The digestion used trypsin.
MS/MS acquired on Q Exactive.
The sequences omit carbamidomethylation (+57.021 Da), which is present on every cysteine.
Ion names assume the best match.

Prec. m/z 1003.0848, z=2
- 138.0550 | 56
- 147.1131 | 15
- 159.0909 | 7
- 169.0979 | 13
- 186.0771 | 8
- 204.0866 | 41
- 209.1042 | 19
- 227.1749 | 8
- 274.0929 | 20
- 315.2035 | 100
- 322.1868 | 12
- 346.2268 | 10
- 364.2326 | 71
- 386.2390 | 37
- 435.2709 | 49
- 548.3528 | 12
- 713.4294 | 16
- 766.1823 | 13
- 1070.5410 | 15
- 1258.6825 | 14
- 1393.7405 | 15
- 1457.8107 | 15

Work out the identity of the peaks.
147.1131 is y1 +K; 315.2035 is y3 +PA; 386.2390 is y4 +A; 1258.6825 is y12; 1457.8107 is y14 +AQ; 227.1749 is b2 +IL; 364.2326 is b3 +H; 435.2709 is b4 +A; 548.3528 is b5 +L; 1393.7405 is b13; 346.2268 is b3-H2O; 169.0979 is internal AP; 209.1042 is internal HA; 322.1868 is internal LHA

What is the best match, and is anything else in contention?
- ILHALAQDDLFGVILAPAK (very high)

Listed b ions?
b2, b3, b4, b5 and b13.

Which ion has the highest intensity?
It is y3 at m/z 315.2035: the last 3 residues (PAK), charge 1+.

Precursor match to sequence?
We calculate m/z 1003.0777, so the error is +7.1 ppm.

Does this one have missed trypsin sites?
It has none.